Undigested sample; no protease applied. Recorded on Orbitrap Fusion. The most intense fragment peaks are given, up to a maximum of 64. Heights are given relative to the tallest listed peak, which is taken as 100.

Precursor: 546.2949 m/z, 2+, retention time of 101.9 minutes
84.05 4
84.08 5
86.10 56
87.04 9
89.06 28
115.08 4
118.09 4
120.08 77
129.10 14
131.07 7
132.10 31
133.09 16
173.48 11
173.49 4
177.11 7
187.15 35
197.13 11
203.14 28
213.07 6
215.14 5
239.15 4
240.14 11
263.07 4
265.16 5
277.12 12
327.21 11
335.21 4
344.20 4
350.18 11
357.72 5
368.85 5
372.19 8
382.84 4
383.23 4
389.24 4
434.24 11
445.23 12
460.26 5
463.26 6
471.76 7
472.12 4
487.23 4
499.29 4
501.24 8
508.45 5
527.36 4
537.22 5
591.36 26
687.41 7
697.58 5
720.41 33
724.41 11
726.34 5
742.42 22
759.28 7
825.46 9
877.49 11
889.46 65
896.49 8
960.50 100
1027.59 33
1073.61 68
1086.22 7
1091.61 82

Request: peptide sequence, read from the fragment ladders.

Precursor neutral mass is 1090.575 Da (m/z 546.2949, charge state 2+).

y series read C-terminus first; origin at water plus a proton (19.018):
y1 132.10: +113.08 = L/I
y2 203.14: +71.04 = A
y3 350.18: +147.04 = M(+15.99)
y4 463.26: +113.08 = L/I
y5 591.36: +128.10 = K
y6 720.41: +129.05 = E
Spacing between the final y ion and MH+: 371.17 = a stretch of undetermined residues

Stepping through the b ions from the N-terminus, beginning from a proton (1.007):
b ion 372.19: +371.18 = a stretch of undetermined residues
b ion 501.24: +129.05 = E
b ion 742.42: +241.18 = a gap that could be K + L/I
b ion 889.46: +147.04 = M(+15.99)
b ion 960.50: +71.04 = A
Difference between MH+ less water and the last b ion: 113.07 = L/I

Together the steps give (371.18 Da)EKLM[Oxidation]AL, with each open stretch written as its mass. I and L are not distinguished.

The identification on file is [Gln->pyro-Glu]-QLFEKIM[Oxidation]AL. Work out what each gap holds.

371.18 Da is [Gln->pyro-Glu]-QLF, whose residues add up to 371.185.
The peptide's calculated mass is 1090.573 Da.

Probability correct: 0.99
Peak identities:
mz,ion
84.05,a1
84.08,immonium K-NH3
86.10,immonium L/I
120.08,immonium F
132.10,y1
197.13,a2
203.14,y2
277.12,FE internal
344.20,a3
350.18,y3
372.19,b3
434.24,y7²⁺
445.23,b7²⁺
460.26,KIM[Oxidation]A internal
463.26,y4
501.24,b4
527.36,y5-CH4SO
591.36,y5
720.41,y6
724.41,b6-H2O
742.42,b6
825.46,b7-CH4SO
889.46,b7
896.49,b8-CH4SO
960.50,b8